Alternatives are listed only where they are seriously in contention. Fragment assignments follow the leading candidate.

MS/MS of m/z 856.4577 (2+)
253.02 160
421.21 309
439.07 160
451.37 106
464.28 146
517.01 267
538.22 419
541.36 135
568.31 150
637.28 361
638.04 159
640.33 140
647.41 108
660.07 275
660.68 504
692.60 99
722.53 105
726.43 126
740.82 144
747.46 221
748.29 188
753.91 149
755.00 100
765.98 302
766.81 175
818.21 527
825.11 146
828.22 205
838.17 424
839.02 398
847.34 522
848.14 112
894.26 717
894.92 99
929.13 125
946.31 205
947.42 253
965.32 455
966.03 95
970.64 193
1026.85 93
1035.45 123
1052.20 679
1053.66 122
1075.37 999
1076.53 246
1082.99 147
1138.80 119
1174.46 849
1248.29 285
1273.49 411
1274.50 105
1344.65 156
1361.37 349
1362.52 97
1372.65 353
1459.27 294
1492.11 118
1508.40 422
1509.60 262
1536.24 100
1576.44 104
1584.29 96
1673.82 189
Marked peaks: y4+ (464.28) | y6+ +PV (660.07) | y7+ +S (747.46) | y8+ +A (818.21) | y9+ +Q (946.31) | y10+ +E (1075.37) | y11+ +V (1174.46) | y12+ +V (1273.49) | y13+ +V (1372.65) | b2+ +DH (253.02) | b4+ +SV (439.07) | b7+ +VVE (765.98) | b8+ +Q (894.26) | b9+ +A (965.32) | b10+ +S (1052.20) | b12+ +PV (1248.29) | b13+ +L (1361.37) | b14+ +F (1508.40) | b5+ or y10++ (538.22) | b6+ or y12++ (637.28) | precursor-H2O++ (847.34) | b7+ 13C (766.81) | y10+ 13C (1076.53) | y12+ 13C (1274.50) | b13+ 13C (1362.52)
Top hit: DHSVVVEQASPVLFGK [high, 99%]
PTMs: none; Calculated mass: 1710.8941 Da; Bonds covered: 12 of 15; Residues the ladder does not order: D1-H2, P11-V12, G15-K16

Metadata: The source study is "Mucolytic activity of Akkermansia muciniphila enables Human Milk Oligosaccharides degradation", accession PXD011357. The sample was prepared from Akkermansia muciniphila ATCC BAA-835. Experimental condition: strain: Muc T (ATCC BAA-835); material: cells; genotype: wild type; medium: basal medium with 0.5% purified mucin; time: 15 h. Protease for the digest: trypsin. For these measurements the instrument was LTQ Orbitrap and fragmentation was done by CID. Fragment masses are of low resolution, good to about 0.5 m/z.